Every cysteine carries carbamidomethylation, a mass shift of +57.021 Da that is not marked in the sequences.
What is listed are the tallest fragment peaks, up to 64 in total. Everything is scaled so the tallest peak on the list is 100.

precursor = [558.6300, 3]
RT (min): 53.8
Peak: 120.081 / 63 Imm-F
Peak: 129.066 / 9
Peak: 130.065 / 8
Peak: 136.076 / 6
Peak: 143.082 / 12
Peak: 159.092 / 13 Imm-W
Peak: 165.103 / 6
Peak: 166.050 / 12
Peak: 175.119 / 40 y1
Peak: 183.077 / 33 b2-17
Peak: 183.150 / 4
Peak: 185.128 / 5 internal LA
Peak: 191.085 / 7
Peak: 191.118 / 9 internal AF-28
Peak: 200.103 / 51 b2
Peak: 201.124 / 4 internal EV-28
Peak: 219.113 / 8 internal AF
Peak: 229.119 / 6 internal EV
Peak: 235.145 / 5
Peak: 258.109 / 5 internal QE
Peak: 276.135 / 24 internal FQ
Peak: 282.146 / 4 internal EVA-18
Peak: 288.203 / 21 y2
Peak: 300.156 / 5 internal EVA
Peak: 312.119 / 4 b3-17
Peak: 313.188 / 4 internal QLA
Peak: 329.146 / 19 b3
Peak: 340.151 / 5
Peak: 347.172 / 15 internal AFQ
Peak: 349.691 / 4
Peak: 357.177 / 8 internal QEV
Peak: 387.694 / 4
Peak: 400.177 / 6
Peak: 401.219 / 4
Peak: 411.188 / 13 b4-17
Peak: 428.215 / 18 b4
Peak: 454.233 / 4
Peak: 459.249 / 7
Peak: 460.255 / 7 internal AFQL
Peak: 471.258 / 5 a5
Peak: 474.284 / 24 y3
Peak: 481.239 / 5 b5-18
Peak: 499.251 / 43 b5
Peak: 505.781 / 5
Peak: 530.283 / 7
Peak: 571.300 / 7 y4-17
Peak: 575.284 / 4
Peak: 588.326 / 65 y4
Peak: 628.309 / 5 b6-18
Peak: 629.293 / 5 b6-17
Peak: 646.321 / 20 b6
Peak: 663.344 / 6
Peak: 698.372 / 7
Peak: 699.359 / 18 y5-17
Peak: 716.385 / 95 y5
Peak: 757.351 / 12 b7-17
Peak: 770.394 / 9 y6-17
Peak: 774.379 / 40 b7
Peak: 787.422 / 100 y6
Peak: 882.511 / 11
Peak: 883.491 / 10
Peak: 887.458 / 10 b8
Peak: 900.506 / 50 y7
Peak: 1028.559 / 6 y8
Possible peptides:
1) AQEVAFQLAQNWIR, 99%
Molecular formula: C76H116N22O21 | Precursor error: -0.2 ppm | Share of listed intensity explained: 86% | Bond coverage: 12 of 13 | Precursor neutral mass: 1672.868 Da

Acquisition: Source organism: Homo sapiens. Protein digestion was performed with trypsin. Dissociation method: HCD.